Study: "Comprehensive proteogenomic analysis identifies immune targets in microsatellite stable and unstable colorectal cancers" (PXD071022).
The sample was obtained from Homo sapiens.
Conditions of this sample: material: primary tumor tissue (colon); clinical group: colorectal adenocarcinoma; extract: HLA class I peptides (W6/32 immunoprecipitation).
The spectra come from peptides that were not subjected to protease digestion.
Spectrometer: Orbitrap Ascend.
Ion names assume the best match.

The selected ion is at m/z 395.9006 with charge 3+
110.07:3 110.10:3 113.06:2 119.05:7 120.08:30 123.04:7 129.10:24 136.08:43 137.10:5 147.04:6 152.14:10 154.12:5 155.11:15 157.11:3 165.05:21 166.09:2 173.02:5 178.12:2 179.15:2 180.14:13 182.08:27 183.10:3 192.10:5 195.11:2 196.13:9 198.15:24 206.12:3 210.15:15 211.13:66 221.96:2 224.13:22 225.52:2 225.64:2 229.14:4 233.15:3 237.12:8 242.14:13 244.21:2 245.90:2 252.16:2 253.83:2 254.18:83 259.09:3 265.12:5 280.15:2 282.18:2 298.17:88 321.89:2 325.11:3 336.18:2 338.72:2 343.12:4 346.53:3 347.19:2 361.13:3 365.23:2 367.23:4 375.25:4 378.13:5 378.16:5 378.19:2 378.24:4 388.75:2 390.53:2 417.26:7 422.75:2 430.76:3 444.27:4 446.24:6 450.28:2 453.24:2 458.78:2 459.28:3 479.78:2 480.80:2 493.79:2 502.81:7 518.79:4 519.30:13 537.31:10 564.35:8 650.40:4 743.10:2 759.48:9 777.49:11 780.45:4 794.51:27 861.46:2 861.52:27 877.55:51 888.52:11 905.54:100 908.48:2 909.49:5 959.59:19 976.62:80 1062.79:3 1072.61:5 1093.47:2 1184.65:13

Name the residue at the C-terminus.
Tyrosine (Y)

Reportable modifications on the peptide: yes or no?
No, none.

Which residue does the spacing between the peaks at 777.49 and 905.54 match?
The difference is 128.05, which corresponds to glutamine (Q), residue mass 128.06.

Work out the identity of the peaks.
182.08 y1 | 225.64 b3^2+ | 282.18 b4^2+ | 338.72 b5^2+ | 777.49 b6 | 905.54 b7 | 502.81 b8^2+ | 759.48 b6-H2O | 888.52 b7-NH3 | 444.27 b7-H2O^2+ | 877.55 a7 | 110.07 immonium H | 136.08 immonium Y

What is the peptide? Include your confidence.
RHRLITQVY - confident, 99%
Probable co-eluting peptide: FKEEISKRF, 3+, precursor 395.22. Ions: 166.09 y1 | 450.28 y3 | 537.31 y4 | 650.40 y5 | 908.48 y7